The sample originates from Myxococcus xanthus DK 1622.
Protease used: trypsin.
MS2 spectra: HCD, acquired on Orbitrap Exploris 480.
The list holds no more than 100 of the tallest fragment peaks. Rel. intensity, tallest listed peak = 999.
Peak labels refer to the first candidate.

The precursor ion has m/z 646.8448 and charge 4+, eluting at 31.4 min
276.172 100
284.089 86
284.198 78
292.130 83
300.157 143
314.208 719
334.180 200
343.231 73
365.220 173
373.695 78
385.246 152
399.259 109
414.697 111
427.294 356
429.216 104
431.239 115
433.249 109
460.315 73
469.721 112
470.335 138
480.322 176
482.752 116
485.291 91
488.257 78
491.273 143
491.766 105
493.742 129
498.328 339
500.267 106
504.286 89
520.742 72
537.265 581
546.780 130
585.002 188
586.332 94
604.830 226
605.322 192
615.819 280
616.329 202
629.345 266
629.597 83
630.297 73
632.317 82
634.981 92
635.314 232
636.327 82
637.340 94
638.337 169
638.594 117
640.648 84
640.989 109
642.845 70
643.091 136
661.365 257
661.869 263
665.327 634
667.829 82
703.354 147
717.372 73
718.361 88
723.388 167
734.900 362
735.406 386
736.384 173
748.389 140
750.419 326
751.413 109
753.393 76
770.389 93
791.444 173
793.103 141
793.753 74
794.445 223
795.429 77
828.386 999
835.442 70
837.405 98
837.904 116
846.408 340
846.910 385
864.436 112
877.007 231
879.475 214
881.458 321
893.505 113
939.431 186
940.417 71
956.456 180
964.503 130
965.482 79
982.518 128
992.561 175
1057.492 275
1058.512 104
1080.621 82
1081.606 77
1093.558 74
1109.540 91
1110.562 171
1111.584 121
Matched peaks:
- 485.291: y_5
- 586.332: y_6
- 723.388: y_7
- 893.505: y_9
- 992.561: y_10
- 604.830: y_12++
- 661.365: y_13++
- 734.900: y_14++
- 791.444: y_15++
- 373.695: b_6++
- 632.317: b_10++
- 429.216: b_7-NH3++
- 493.742: b_8-NH3++
- 661.869: y_13++ isotope
- 735.406: y_14++ isotope
Peptide: QLKDFNQELFLTDVVAHTPAAAR
Confidence in the match: 0.90
Mods: none
Formula: C116H182N32O35
Monoisotopic mass: 2583.3445 Da
Intensity explained: 16%
Protein match: Acetyltransferase, GNAT family (MXAN_5851, Q1D035)
Residues: 227-249
Taxon: Myxococcus xanthus
Precursor neutral mass: 2583.350 Da
Likely co-fragmented peptide: FVFKDLMTQYQGDFAK, charge 3, m/z 646.65; its peaks: y_3 365.220, y_5 537.265, y_6 665.327, b_6 750.419, y_7 828.386, b_7 881.458, y_9 1057.492, b_9 1110.562